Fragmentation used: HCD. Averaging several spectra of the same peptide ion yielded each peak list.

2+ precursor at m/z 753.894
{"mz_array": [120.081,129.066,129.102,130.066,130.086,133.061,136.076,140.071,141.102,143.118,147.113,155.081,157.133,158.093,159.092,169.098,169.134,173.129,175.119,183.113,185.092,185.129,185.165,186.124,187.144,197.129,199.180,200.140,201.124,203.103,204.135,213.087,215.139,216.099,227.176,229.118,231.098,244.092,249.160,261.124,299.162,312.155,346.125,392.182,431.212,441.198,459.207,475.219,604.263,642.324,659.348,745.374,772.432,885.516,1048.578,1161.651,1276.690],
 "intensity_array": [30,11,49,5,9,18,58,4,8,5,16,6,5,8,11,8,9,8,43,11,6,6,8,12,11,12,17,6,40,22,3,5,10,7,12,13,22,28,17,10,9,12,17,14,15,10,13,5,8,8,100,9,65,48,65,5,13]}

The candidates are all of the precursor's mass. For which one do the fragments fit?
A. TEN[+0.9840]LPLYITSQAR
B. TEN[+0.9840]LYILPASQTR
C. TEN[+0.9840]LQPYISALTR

Best fit: B

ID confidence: almost certain, 99%
Peak labels: {"175.119": "y1", "659.348": "y6", "772.432": "y7", "885.516": "y8", "1048.578": "y9", "1276.690": "y11", "231.098": "b2", "346.125": "b3", "459.207": "b4", "158.093": "y1-17", "642.324": "y6-17", "213.087": "b2-18", "441.198": "b4-18", "604.263": "b5-18", "203.103": "a2", "431.212": "a4", "745.374": "precursor-17^2", "141.102": "PA-28 internal", "169.098": "PA internal", "199.180": "IL-28 internal", "201.124": "N[+0.9840]L-28 internal", "216.099": "SQ internal", "227.176": "IL internal", "229.118": "N[+0.9840]L internal", "392.182": "N[+0.9840]LY internal", "136.076": "immonium Y"}